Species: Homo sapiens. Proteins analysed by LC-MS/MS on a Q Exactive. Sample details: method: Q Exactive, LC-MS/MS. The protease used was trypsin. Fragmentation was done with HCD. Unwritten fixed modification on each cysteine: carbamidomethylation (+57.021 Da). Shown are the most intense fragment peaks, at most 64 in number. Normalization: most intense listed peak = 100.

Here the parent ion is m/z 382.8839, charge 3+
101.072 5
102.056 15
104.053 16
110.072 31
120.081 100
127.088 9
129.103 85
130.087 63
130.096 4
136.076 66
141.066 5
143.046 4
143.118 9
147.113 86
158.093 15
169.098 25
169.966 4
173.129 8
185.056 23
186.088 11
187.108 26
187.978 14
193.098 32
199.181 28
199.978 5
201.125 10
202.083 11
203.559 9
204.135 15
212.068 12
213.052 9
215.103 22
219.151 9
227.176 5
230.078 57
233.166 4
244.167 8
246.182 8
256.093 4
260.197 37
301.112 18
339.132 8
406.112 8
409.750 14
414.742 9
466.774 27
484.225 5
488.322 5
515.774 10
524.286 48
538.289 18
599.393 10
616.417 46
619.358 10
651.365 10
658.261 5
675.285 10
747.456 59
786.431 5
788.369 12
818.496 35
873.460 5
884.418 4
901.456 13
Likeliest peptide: VDNAMSRLLK
Reliability: 99%
PTMs: none
Calculated mass: 1145.6227 Da
Residues whose order the peaks leave open: S6-L8
What each peak is: 147.11: y1; 129.10: y1-H2O; 130.09: y1-NH3; 747.46: y6; 524.29: y9^2+; 616.42: y5; 260.20: y2; 818.50: y7; 466.77: y8^2+; 187.11: a2; 215.10: b2; 104.05: imm. M; 409.75: y7^2+; 515.77: y9-NH3^2+; 599.39: y5-NH3